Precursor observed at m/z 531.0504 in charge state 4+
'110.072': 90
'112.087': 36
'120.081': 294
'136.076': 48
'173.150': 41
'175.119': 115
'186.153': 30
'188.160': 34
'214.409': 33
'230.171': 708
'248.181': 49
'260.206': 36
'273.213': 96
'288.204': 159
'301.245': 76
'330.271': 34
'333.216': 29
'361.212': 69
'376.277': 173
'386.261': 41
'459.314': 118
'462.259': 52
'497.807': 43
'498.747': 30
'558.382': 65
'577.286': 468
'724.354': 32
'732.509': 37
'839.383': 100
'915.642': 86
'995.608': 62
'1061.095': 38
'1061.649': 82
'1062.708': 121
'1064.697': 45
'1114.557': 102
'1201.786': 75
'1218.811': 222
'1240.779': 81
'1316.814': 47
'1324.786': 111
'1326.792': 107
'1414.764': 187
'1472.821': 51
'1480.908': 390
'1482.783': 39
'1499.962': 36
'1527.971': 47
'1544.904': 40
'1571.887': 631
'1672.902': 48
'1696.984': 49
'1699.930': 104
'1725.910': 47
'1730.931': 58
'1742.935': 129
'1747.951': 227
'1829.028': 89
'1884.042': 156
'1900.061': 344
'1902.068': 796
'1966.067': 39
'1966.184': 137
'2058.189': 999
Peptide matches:
#1 [+229.1629]-MTDFDRFK[+229.1629]VM[+15.9949]K[+229.1629] [firm, 99%]
Modifications: a TMT 6/10/11-plex tag on the N-terminus, a TMT 6/10/11-plex tag on K8, oxidation on M10 and a TMT 6/10/11-plex tag on K11; Molecular formula: C87[13C]12H160N19[15N]3O24S2; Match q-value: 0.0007; Protein's organism: Homo sapiens; Order not shown by the fragments: R6-M10
Marked peaks: 376.277 y1 +K[+229.1629] | 1544.904 y8 | 361.212 b1 +[+229.1629]-M | 462.259 b2 +T | 577.286 b3 +D | 724.354 b4 +F | 839.383 b5 +D | 459.314 y2-CH4SO | 558.382 y3-CH4SO | 915.642 y4-CH4SO | 1062.708 y5-CH4SO | 1218.811 y6-CH4SO | 1480.908 y8-CH4SO | 1696.984 y10-CH4SO | 1482.783 b8-NH3 | 333.216 a1 | 1061.095 precursor^2 | 112.087 Imm-R-NH3 | 120.081 Imm-F | 230.171 intact tag

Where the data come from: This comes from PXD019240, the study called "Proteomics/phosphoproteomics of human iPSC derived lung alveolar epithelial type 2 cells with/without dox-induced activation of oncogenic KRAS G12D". Species: Homo sapiens. Conditions of this sample: strain: iPSC line with NKX2-1 GFP and SFTPC tdTomato reporters; material: iPSC-derived alveolar epithelial type 2 cells; genotype: doxycycline-inducible KRAS G12D in AAVS1; extract: whole proteome; tmt mix: doxycycline vs vehicle. Proteolytic enzyme: trypsin. MS used: Q Exactive HF-X. Note that fragments of known charge are reported as if singly charged.